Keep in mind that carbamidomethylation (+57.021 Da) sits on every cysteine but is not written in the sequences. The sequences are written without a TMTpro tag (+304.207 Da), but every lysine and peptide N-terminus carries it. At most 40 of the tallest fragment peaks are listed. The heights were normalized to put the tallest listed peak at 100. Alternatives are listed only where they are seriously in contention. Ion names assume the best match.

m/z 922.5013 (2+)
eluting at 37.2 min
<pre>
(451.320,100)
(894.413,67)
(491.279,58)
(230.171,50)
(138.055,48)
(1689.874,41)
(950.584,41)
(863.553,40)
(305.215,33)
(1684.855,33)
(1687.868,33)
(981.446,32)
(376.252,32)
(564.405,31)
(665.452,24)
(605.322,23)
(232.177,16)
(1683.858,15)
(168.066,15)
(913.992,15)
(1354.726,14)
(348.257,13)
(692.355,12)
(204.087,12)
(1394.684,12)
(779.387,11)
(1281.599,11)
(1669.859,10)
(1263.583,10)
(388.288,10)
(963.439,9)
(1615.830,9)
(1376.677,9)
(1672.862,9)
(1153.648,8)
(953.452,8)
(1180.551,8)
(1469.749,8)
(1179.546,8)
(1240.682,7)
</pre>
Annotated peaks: 305.22: tag ion, 348.26: a1+, 376.25: b1+, 451.32: y1+, 491.28: b2+, 564.41: y2+, 605.32: b3+, 665.45: y3+, 692.36: b4+, 779.39: b5+, 863.55: y5+, 894.41: b6+, 913.99: precursor-NH3++, 950.58: y6+, 953.45: a7+, 963.44: b7-H2O+, 981.45: b7+, 1179.55: b9+, 1180.55: b9+ M+1
Candidate peptides:
  ADNSSDSPTTLK: confident, 99%
Modifications: only the fixed ones
Chemical formula: C65[13C]14H132N16[15N]4O29
Calculated monoisotopic mass: 1842.9820 Da
Intensity explained: 60%
Bonds covered: 10 of 11
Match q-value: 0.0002
From protein: Protein TASOR 2 (TASOR2, Q5VWN6)
Residues: 378-389
Measured neutral mass: 1842.988 Da
Residues the ladder does not order: P8-T9

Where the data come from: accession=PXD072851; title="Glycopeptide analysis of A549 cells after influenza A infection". For digestion, trypsin was used. Which fragmentation method? HCD.